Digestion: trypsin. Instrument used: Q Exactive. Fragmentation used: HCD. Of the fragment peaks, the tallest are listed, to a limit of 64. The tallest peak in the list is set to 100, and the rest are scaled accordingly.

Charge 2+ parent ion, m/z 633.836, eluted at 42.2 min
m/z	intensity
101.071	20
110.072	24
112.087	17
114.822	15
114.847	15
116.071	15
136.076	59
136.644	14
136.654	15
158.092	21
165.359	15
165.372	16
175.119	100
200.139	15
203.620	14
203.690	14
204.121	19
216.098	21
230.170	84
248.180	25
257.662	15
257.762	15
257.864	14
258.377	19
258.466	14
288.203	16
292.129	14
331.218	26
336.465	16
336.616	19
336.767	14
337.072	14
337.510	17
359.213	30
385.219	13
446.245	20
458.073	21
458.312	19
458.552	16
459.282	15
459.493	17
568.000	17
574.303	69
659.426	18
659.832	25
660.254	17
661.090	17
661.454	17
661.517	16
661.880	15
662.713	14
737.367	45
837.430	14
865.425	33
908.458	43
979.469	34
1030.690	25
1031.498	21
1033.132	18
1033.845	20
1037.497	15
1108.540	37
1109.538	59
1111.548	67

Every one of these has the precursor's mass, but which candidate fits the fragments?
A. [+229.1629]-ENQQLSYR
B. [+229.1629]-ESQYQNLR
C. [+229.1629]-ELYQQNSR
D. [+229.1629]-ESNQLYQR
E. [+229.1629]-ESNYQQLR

B - [+229.1629]-ESQYQNLR. Count of matched b and y ions: 3 for A, 9 for B, 3 for C, 4 for D and 6 for E.

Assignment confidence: 99%
Marked peaks: 101.071: immonium Q; 112.087: immonium R-NH3; 136.076: immonium Y; 158.092: y1-NH3; 175.119: y1; 230.170: tag ion; 288.203: y2; 331.218: a1; 359.213: b1; 385.219: y3-NH3; 446.245: b2; 574.303: b3; 737.367: b4; 837.430: a5; 865.425: b5; 908.458: y7; 979.469: b6